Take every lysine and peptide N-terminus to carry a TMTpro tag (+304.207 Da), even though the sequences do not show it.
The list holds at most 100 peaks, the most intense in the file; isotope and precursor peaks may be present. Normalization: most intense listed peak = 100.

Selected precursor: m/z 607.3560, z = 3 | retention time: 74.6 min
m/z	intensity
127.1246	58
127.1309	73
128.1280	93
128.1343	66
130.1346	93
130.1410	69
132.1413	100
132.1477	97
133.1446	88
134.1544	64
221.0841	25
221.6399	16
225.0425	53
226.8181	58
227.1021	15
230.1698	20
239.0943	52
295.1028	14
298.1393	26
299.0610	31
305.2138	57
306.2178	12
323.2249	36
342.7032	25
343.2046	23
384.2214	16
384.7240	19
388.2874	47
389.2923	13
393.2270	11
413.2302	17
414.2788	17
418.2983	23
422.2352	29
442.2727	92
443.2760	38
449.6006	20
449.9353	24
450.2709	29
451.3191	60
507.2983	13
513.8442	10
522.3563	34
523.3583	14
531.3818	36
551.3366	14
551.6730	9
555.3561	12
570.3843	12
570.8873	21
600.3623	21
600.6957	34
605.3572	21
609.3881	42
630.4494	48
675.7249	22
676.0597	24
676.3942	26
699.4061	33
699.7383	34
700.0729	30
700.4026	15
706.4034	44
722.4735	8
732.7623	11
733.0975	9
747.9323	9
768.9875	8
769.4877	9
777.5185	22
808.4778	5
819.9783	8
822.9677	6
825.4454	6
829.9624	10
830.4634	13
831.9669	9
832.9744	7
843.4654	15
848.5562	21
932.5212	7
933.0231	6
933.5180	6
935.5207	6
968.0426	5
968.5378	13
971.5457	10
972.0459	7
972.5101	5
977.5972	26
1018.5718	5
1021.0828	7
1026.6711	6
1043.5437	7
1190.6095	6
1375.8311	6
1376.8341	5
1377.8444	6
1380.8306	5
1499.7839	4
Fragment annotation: tag reporter = 132.14 | tag reporter = 132.15 | tag reporter = 128.13 | tag reporter = 130.13 | tag reporter = 133.14 | tag reporter = 127.13 | tag reporter = 130.14 | tag reporter = 128.13 | tag reporter = 134.15 | y1 = 451.32 | tag reporter = 127.12 | cleaved tag = 305.21 | b3 = 630.45 | y4 = 706.40 | b2 = 531.38 | y5++ = 422.24 | b6 = 977.60 | b1 = 418.30 | b4 = 777.52 | y3 = 605.36 | b5 = 848.56 | y5-H2O++ = 413.23 | y5 = 843.47 | cleaved tag isotope = 306.22 | y7 = 1043.54 | y8 = 1190.61 | y5-H2O = 825.45 | y6 = 972.51
Top candidate: ILVFAEHTN(-17.03)GK - 75%
Measured neutral mass: 1819.046 Da

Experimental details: Digest: trypsin. Which instrument? Orbitrap Fusion Lumos.